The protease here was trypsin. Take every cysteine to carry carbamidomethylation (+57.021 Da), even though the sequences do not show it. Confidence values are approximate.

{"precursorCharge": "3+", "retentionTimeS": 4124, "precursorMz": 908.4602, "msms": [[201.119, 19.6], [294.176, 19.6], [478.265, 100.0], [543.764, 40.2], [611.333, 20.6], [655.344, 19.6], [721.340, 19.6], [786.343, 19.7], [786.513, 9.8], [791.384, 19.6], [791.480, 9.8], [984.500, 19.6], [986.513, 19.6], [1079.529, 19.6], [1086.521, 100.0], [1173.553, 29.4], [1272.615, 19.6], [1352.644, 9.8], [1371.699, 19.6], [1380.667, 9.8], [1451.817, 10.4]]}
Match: LCPPVPGQALMGMVVSPPTPSEPSFK (probable)
Mods: only the fixed ones
Chemical formula: C122H195N29O35S3
Error: +2.0 ppm
Matched intensity: 68%
Neutral mass: 2722.359 Da
Order not shown by the fragments: L1-G7, Q8-M13, P17-T19, P20-E22, P23-S24, F25-K26
Labelled peaks:
294.176 y2
478.265 y4
791.384 y7
1086.521 y10
543.764 y10(2+)
1173.553 y11
1272.615 y12
1371.699 y13
721.340 b7
1352.644 b13